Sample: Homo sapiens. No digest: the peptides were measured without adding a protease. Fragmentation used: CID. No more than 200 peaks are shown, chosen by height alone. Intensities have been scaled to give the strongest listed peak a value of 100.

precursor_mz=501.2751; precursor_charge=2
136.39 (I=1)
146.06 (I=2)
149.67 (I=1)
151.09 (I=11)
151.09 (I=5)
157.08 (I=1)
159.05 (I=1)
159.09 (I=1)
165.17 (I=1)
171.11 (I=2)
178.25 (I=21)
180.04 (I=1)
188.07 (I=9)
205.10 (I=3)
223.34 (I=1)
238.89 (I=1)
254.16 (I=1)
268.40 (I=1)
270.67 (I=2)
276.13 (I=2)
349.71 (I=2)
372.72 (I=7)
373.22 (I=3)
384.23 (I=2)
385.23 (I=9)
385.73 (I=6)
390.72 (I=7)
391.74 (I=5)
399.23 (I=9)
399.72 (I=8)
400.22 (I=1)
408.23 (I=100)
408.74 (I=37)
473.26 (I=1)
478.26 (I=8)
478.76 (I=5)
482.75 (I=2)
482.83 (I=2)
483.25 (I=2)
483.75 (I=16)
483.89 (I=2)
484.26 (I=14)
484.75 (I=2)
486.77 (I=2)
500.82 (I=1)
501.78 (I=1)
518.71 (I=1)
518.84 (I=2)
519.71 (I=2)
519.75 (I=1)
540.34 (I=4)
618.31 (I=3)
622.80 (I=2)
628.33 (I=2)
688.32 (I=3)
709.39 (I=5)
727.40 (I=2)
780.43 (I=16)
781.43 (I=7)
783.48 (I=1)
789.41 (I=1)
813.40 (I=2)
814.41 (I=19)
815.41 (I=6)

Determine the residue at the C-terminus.
W = tryptophan.

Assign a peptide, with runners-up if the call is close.
AVGRRWAW (prob. 99%)

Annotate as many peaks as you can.
y1 205.10 | y2 276.13 | y4 618.31 | b2 171.11 | b4 384.23 | b5 540.34 | b5^2 270.67 | b7^2 399.23 | y6-NH3 814.41 | b6-NH3 709.39 | b7-NH3 780.43 | b7-NH3^2 390.72 | imm(W) 159.09 | b7-NH3 isotope 781.43 | y6-NH3 isotope 815.41

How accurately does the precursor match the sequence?
m/z (calc) = 501.2750; error = +0.1 ppm.

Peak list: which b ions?
b2, b4, b5 and b7.

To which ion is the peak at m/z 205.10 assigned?
You are looking at y1 at m/z 205.10, which corresponds to the last residue (W), charge 1+.